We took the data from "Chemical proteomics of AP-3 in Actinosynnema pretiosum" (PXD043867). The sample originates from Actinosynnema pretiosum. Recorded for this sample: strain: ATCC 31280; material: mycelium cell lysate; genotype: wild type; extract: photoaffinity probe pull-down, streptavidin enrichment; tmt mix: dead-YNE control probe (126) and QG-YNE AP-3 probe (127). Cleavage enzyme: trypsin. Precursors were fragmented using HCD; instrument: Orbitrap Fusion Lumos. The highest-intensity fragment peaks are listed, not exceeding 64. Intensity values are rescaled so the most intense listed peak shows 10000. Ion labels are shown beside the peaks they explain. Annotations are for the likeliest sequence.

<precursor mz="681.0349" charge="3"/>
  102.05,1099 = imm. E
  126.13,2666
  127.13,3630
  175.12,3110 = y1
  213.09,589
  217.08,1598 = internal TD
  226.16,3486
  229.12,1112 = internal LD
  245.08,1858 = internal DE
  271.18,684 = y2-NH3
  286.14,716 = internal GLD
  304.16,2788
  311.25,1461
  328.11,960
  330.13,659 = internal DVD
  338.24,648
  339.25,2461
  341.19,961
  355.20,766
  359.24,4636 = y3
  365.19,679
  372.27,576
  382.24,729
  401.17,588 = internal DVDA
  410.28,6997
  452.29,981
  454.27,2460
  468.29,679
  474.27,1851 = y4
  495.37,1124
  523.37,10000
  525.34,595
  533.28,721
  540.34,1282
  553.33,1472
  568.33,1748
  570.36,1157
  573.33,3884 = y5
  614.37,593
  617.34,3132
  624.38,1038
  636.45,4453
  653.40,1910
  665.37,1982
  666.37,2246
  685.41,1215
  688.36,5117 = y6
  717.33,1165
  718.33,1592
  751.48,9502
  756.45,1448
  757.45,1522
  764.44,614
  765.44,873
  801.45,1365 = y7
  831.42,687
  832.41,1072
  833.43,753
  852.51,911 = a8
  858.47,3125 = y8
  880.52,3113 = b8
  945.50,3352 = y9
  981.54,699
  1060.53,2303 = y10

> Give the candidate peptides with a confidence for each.
1) PKIAILDETDSGLDVDALR [near certain]

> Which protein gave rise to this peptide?
Fe-S cluster assembly ATPase SufC (sufC, A0AA45L5P0), residues 166 to 184.